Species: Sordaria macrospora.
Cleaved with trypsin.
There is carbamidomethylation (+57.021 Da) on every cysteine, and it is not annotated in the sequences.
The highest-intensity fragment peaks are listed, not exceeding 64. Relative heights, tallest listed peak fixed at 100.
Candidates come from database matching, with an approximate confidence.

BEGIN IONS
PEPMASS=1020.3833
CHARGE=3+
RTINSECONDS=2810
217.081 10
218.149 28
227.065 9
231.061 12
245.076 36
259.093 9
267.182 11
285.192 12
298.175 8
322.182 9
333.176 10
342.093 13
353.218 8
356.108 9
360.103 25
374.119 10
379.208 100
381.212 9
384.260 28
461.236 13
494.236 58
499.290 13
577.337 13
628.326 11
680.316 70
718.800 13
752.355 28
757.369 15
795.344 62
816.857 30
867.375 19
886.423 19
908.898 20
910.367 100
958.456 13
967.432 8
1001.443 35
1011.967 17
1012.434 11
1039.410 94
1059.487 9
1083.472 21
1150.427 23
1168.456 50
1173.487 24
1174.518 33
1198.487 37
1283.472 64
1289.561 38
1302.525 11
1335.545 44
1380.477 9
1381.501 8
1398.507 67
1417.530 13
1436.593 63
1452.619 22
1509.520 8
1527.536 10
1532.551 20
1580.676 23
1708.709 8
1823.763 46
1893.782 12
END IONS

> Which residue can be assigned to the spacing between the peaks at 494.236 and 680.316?
The peaks are 186.080 apart, matching tryptophan (W) with residue mass 186.079.

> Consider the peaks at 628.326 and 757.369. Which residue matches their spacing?
A residue mass of 129.043, that of glutamate (E), matches the observed gap of 129.043.

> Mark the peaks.
322.182 [y2+ +FR], 379.208 [y3+ +G], 494.236 [y4+ +D], 680.316 [y5+ +W], 795.344 [y6+ +D], 910.367 [y7+ +D], 1039.410 [y8+ +E], 1168.456 [y9+ +E], 1283.472 [y10+ +D], 1398.507 [y11+ +D], 1527.536 [y12+ +E], 285.192 [b3+ +GKV], 384.260 [b4+ +V], 499.290 [b5+ +D], 628.326 [b6+ +E], 757.369 [b7+ +E], 886.423 [b8+ +E], 1001.443 [b9+ +D], 1173.487 [b11+ +GD], 1302.525 [b12+ +E], 1150.427 [y9-H2O+], 1380.477 [y11-H2O+], 1381.501 [y11-NH3+], 1509.520 [y12-H2O+], 267.182 [b3-H2O+], 217.081 [int DE-CO], 227.065 [int DE-H2O], 231.061 [int DD], 245.076 [int DE], 259.093 [int EE], 342.093 [int DED-H2O], 356.108 [int DEE-H2O], 360.103 [int DED], 374.119 [int DEE]

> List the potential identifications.
  GKVVDEEEDGDEDDEDDEEDDWDGFR, probability 99%

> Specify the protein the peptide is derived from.
Coiled-coil domain-containing protein 16 (SMACR_06970, A0A8S8ZLI8), residues 380 to 405.